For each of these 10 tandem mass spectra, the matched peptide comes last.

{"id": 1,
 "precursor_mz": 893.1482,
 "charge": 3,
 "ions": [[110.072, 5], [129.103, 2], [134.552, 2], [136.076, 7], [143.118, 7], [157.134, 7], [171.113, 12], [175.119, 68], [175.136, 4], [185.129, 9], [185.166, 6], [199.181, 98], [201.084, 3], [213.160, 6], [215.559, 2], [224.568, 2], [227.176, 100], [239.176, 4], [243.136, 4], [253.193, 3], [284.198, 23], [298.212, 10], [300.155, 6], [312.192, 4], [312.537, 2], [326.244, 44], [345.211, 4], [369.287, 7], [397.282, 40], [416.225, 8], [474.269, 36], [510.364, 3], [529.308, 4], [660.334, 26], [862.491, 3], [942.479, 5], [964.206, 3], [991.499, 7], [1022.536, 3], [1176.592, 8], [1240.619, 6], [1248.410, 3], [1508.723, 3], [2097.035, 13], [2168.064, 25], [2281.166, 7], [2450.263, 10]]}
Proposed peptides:
#1 LIVAIADVSHYVRPGTPLDADALDR, probability 90%
Residues the ladder does not order: V8-R13, P14-D19, A20-D21, A22-D24
Peak annotations: b(2) (227.176) | a(2) (199.181) | y(1) (175.119) | b(3) (326.244) | b(4) (397.282) | y(4) (474.269) | y(6) (660.334) | y(20) (2168.064) | internal-IVA (284.198) | y(19) (2097.035) | internal-VA (171.113) | internal-AI (185.129) | y(22)^2+ (1176.592) | y(21) (2281.166) | y(18)^2+ (991.499) | internal-AI-CO (157.134) | Y immonium (136.076) | a(4) (369.287) | internal-VA-CO (143.118) | internal-IV (213.160) | y(12) (1240.619) | internal-IAD (300.155) | internal-IV-CO (185.166) | H immonium (110.072) | internal-TPL (312.192) | b(5) (510.364)

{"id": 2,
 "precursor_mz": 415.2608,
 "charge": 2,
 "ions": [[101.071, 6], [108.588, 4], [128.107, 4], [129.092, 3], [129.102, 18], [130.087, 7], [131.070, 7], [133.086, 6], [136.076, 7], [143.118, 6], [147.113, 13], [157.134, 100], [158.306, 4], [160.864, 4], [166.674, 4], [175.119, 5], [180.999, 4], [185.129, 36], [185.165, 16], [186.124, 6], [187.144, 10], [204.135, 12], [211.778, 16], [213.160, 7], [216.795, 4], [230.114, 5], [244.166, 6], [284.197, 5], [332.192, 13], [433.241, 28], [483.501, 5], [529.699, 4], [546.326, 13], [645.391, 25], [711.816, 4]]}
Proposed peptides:
#1 AIVITGAGK, probability 99%
Protein: 3-hydroxyacyl-CoA dehydrogenase (H16_A1526, Q0KBG3) | Residues the ladder does not order: A1-I2, G6-A7
Peak annotations: a(2) (157.134) | b(2) (185.129) | y(5) (433.241) | y(7) (645.391) | y(1)-H2O (129.102) | internal-IV-CO (185.165) | y(1) (147.113) | y(4) (332.192) | y(6) (546.326) | y(2) (204.135) | y(1)-NH3 (130.087) | internal-IV (213.160) | y(2)-H2O (186.124) | internal-TGA (230.114) | b(3) (284.197)

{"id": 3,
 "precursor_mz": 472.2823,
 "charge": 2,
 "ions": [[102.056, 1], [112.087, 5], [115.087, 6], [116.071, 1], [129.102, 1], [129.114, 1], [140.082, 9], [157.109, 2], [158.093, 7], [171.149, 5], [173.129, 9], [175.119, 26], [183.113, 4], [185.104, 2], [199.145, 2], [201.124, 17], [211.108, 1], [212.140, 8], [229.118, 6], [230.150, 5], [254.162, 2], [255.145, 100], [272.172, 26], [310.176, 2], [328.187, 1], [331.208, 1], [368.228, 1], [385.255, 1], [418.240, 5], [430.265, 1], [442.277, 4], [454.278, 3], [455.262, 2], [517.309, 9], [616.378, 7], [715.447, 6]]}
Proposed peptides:
#1 EVVVVSGVR, probability 99%
Protein: Beta-ketothiolase BktB (bktB, Q0KBP1) | Residues the ladder does not order: E1-V2, G7-V8
Peak annotations: y(1) (175.119) | a(2) (201.124) | y(5) (517.309) | y(1)-NH3 (158.093) | y(6) (616.378) | b(2) (229.118) | y(7) (715.447) | y(4) (418.240) | R-NH3 immonium (112.087) | b(3)-H2O (310.176) | y(1)-H2O (157.109) | b(2)-H2O (211.108) | y(3) (331.208) | b(3) (328.187) | a(1) (102.056) | R immonium (129.114)

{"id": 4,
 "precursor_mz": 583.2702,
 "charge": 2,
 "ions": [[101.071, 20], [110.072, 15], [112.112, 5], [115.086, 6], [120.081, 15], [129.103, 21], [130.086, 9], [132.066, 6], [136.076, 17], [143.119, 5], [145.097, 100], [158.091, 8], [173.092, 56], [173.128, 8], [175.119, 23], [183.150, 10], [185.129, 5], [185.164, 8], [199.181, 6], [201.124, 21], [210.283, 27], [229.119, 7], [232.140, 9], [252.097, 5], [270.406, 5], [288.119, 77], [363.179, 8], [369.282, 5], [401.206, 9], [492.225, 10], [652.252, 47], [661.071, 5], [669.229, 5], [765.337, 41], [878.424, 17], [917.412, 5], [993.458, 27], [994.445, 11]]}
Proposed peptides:
#1 TADLLC(+57.02)EMGR, probability 99%
Protein: 3-hydroxyacyl-CoA dehydrogenase (H16_A1526, Q0KBG3) | Residues the ladder does not order: T1-A2
Peak annotations: a(2) (145.097) | b(3) (288.119) | b(2) (173.092) | y(5) (652.252) | y(6) (765.337) | y(8) (993.458) | y(1) (175.119) | internal-DL-CO (201.124) | y(7) (878.424) | y(4) (492.225) | y(2) (232.140) | b(4) (401.206) | y(3) (363.179) | y(1)-NH3 (158.091) | internal-DL (229.119)

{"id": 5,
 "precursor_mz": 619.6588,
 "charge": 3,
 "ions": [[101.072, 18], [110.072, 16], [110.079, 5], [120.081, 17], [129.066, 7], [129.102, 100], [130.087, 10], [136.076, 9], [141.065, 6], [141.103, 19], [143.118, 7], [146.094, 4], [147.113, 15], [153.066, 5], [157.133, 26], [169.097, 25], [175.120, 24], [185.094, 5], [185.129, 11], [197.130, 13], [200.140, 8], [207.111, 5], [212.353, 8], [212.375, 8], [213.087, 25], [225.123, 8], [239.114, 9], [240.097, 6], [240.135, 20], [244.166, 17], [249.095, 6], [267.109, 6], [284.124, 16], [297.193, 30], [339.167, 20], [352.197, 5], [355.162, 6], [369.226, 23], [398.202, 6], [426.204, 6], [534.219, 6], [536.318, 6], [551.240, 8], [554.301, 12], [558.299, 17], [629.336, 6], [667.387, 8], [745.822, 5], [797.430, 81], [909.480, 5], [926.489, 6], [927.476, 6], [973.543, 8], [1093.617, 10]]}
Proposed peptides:
#1 (-17.03)-QLNPDAAAPAKPAAPAGTGR, probability 90%
Protein: TPR repeat (H16_A1220, Q0KCB0) | Residues the ladder does not order: Q1-L2, P4-D5, P9-K11, P12-A13, P15-G19
Peak annotations: y(9) (797.430) | internal-PAK (297.193) | y(1) (175.120) | internal-AAP (240.135) | b(3) (339.167) | Q immonium (101.072) | y(6) (558.299) | internal-PDA (284.124) | a(2) (197.130) | y(12) (1093.617) | b(2) (225.123) | b(5) (551.240) | y(7) (629.336) | b(5)-NH3 (534.219) | internal-PAKPAA (536.318) | internal-PDAA (355.162) | b(2)-H2O (207.111)

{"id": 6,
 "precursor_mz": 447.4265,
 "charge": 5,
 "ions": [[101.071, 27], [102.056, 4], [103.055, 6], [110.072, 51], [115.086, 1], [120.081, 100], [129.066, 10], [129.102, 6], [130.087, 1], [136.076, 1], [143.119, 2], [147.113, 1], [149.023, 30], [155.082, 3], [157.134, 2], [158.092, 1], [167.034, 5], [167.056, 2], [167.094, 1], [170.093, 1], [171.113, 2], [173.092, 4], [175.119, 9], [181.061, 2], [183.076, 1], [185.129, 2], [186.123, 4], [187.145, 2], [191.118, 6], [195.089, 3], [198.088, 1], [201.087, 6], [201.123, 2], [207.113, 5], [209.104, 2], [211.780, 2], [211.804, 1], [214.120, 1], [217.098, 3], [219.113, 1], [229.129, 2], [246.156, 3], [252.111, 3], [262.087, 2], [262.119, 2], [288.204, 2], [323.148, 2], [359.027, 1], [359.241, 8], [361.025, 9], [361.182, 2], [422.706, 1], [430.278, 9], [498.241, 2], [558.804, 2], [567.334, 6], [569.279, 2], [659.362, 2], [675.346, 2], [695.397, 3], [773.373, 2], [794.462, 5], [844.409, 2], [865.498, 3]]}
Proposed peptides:
#1 GAFNM(+15.99)THGATLGGHAVQHAIAR, probability 90%
Protein: Acetyl-CoA C-acyltransferase (H16_A1528, Q0KBG1) | Residues the ladder does not order: G1-A2, F3-L11, G12-H14
Peak annotations: F immonium (120.081) | H immonium (110.072) | a(2) (101.071) | b(2) (129.066) | y(4) (430.278) | y(1) (175.119) | y(3) (359.241) | internal-AF-CO (191.118) | y(5) (567.334) | y(7) (794.462) | internal-AT (173.092) | y(8) (865.498) | internal-AT-H2O (155.082) | y(2) (246.156) | y(6) (695.397) | internal-GGH (252.111) | internal-HG (195.089) | internal-AI-CO (157.134) | internal-LG-CO (143.119) | internal-HA (209.104) | internal-GGHA (323.148) | internal-AI (185.129) | internal-LG (171.113) | internal-FN (262.119) | internal-NM(+15.99) (262.087) | y(2)-NH3 (229.129) | y(11)^2+ (558.804) | internal-HG-CO (167.094) | internal-AF (219.113) | y(1)-NH3 (158.092)

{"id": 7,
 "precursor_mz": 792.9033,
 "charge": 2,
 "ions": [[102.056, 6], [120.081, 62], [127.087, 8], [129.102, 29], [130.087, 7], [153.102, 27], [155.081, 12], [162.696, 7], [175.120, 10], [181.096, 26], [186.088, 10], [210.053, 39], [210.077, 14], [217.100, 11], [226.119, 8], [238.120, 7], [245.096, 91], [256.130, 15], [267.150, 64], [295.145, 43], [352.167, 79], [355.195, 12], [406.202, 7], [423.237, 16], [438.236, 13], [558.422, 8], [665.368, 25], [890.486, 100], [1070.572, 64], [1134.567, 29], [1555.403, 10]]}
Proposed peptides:
#1 FFGVPM(+15.99)PGAPAPGAPR, probability 90%
Protein: Probable periplasmic serine endoprotease DegP-like (H16_A2560, Q0K8M8) | Residues the ladder does not order: P5-M6, P7-A9, P10-P15
Peak annotations: y(10) (890.486) | internal-PM(+15.99) (245.096) | b(3) (352.167) | a(2) (267.150) | y(12)-CH4SO (1070.572) | F immonium (120.081) | b(2) (295.145) | y(12) (1134.567) | y(7) (665.368) | internal-PG (155.081) | internal-PM(+15.99)-CO (217.100) | y(1) (175.120) | internal-PG-CO (127.087) | internal-PGA (226.119)

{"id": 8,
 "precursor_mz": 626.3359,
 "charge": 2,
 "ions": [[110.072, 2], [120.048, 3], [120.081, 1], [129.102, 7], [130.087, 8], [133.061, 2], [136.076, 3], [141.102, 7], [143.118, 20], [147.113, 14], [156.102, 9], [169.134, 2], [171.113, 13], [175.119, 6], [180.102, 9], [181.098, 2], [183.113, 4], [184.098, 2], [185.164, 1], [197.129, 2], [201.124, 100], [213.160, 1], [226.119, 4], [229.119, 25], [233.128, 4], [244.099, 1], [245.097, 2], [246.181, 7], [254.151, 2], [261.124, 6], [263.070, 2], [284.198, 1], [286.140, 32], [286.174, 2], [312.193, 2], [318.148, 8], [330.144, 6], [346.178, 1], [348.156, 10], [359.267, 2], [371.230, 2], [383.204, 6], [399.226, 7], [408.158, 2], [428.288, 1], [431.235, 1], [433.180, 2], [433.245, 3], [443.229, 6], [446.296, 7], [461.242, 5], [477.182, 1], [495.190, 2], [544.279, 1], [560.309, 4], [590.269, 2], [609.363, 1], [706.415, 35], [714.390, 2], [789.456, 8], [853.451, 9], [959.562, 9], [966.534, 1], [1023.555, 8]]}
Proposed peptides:
#1 DIGLM(+15.99)PYSIVK, probability 99%
Protein: Chaperone protein DnaK (dnaK, Q0K757) | Residues the ladder does not order: D1-I2
Peak annotations: a(2) (201.124) | y(6) (706.415) | b(3) (286.140) | b(2) (229.119) | internal-IG-CO (143.118) | y(1) (147.113) | internal-IG (171.113) | internal-PYS (348.156) | y(7) (853.451) | y(9)-CH4SO (959.562) | y(1)-NH3 (130.087) | y(7)-CH4SO (789.456) | internal-GLM(+15.99) (318.148) | y(9) (1023.555) | y(2) (246.181) | y(1)-H2O (129.102) | b(4) (399.226) | y(4) (446.296) | internal-PY (261.124) | internal-PYS-H2O (330.144) | internal-PYSI (461.242) | internal-PY-CO (233.128) | y(10)-NH3^2+ (560.309) | Y immonium (136.076) | a(4) (371.230) | y(3) (359.267) | internal-M(+15.99)PY (408.158) | internal-M(+15.99)PYS (495.190) | internal-M(+15.99)P (245.097) | internal-IGL (284.198) | internal-IGLM(+15.99) (431.235) | y(5) (609.363) | y(8) (966.534) | y(4)-H2O (428.288) | internal-IV (213.160) | internal-IV-CO (185.164)

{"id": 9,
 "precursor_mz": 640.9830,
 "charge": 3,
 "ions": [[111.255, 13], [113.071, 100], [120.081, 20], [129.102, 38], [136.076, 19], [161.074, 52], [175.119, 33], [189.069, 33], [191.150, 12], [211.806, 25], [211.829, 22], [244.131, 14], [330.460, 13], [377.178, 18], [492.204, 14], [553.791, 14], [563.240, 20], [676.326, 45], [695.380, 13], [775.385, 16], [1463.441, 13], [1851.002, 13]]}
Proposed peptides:
#1 GMADKLDKDTAVLADSDR, probability 90%
Protein: Hypothetical outer membrane protein (H16_A2046, Q0KA25) | Residues the ladder does not order: G1-M2, A3-V12, S16-D17
Peak annotations: a(2) (161.074) | y(6) (676.326) | b(2) (189.069) | y(1) (175.119) | y(5) (563.240) | y(3) (377.178) | y(4) (492.204) | internal-DK (244.131)

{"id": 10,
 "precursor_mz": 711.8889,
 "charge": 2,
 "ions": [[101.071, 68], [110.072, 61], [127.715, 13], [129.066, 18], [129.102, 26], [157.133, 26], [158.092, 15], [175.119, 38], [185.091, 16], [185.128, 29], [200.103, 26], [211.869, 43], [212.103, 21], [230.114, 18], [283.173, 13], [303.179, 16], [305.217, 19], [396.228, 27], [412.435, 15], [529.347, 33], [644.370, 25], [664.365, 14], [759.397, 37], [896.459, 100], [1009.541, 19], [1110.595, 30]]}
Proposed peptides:
#1 IAQTLHDDILAGR, probability 99%
Protein: FadR family transcriptional regulator (H16_A1320, Q0KC11) | Residues the ladder does not order: I1-A2, A11-G12
Peak annotations: y(8) (896.459) | Q immonium (101.071) | H immonium (110.072) | y(1) (175.119) | y(7) (759.397) | y(5) (529.347) | y(10) (1110.595) | b(2) (185.128) | b(4)-H2O (396.228) | internal-AQ (200.103) | a(2) (157.133) | y(6) (644.370) | internal-QT-H2O (212.103) | y(9) (1009.541) | internal-AG (129.066) | internal-QT (230.114) | y(3) (303.179) | y(1)-NH3 (158.092) | b(6) (664.365)

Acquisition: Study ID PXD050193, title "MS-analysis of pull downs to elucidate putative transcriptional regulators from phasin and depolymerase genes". Biological source: Cupriavidus necator H16. Promoter pull-down assays with crude protein extracts of a Ralstonia eutropha (Cupriavidus necator) H16-derived PHA copolymer-producing strain were used to find putative transcriptional regulators of the phasin gene phaP1 and the depolymerase genes phaZ3 and phaZ5. Extracts came from the growth phase (24 h, basal PHA) and the PHA-accumulation phase (72 h) on canola oil. Biotinylated promoter DNA on streptavidin magnetic beads pulled down proteins from French-press lysates. Eluates were separated by SDS-PAGE, then in-gel reduced, alkylated and trypsin-digested, and desalted on C18 StageTips. Analysis used a 50 cm C18 nanoLC column on a Q Exactive HF, DDA top10 HCD. The peptides come from proteins digested with trypsin. Acquisition instrument: Q Exactive HF. Peaks come from MaxQuant's processed lists, in which most multiply charged fragments are given as 1+.